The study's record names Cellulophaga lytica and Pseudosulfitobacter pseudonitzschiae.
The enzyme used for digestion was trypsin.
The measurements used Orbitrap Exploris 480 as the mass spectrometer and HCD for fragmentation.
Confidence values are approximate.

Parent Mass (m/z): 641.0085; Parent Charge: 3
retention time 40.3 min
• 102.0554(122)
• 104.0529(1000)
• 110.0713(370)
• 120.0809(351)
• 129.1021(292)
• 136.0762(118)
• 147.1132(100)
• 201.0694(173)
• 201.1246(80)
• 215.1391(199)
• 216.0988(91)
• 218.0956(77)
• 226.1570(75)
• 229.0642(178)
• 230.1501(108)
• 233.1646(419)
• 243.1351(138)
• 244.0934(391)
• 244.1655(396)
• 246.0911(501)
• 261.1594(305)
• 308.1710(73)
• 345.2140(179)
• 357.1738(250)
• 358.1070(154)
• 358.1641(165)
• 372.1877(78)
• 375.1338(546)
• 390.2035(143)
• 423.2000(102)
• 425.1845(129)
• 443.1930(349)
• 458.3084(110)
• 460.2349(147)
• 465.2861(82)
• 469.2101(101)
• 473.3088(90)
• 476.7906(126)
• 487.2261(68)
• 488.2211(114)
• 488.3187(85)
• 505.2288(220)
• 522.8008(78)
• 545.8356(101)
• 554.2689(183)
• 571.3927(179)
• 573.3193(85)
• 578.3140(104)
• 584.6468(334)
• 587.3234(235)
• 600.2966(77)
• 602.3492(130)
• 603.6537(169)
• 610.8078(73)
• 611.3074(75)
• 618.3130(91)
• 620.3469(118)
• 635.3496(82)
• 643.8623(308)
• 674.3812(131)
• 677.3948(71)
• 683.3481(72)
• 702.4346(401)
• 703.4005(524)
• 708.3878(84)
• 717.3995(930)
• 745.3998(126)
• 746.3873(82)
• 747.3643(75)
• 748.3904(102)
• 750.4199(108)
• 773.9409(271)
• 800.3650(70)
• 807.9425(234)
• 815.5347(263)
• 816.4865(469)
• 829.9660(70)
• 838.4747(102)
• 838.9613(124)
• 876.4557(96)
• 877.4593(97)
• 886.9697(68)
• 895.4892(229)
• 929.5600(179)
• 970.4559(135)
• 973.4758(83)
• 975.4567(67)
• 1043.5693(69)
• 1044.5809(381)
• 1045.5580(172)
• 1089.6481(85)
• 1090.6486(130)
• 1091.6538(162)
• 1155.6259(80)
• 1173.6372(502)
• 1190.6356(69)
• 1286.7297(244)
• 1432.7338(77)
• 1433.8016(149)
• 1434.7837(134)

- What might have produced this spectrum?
  MNEIFLEDILTEKTPK (prob. 99%)

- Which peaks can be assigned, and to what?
  102.0554	E immonium
104.0529	M immonium
120.0809	F immonium
129.1021	y(1)-H2O
147.1132	y(1)
215.1391	int LT
216.0988	int NE-CO
218.0956	a(2)
226.1570	y(2)-H2O
229.0642	b(2)-NH3
230.1501	int KT
233.1646	int IF-CO
243.1351	int EI
244.0934	int NE
244.1655	y(2)
246.0911	b(2)
261.1594	int IF
345.2140	y(3)
358.1070	b(3)-NH3
358.1641	int LED
375.1338	b(3)
390.2035	int EIF
465.2861	y(8)++
473.3088	y(4)
488.2211	b(4)
505.2288	int FLED
522.8008	y(9)++
578.3140	y(10)-H2O++
587.3234	y(10)++
602.3492	y(5)
635.3496	y(11)-NH3++
643.8623	y(11)++
703.4005	y(6)
708.3878	y(12)-H2O++
717.3995	y(12)++
773.9409	y(13)++
816.4865	y(7)
886.9697	y(15)-NH3++
895.4892	y(15)++
929.5600	y(8)
1155.6259	y(10)-H2O
1173.6372	y(10)
1286.7297	y(11)
1433.8016	y(12)

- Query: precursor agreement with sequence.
  Against the calculated m/z of 641.0044, the error is +6.4 ppm.